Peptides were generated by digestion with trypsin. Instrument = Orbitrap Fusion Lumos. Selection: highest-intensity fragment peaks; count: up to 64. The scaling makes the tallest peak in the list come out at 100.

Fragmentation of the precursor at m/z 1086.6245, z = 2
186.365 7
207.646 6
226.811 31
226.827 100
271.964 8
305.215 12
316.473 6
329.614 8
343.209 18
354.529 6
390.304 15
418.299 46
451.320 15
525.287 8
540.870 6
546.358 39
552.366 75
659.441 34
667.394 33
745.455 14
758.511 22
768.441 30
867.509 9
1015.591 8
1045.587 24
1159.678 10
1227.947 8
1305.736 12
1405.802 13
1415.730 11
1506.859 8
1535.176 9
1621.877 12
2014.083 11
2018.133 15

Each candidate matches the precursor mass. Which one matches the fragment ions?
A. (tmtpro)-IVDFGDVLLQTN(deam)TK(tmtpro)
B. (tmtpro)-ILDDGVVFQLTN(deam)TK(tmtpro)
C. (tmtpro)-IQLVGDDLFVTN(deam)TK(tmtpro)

C. Matched b and y ions by option: 5 for A, 5 for B and 11 for C.

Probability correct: 99%
Ion assignments: 305.215 cleaved tag | 390.304 a1 | 418.299 b1 | 451.320 y1 | 546.358 b2 | 552.366 y2 | 659.441 b3 | 667.394 y3 | 758.511 b4 | 768.441 y4 | 867.509 y5 | 1045.587 b7 | 1305.736 b9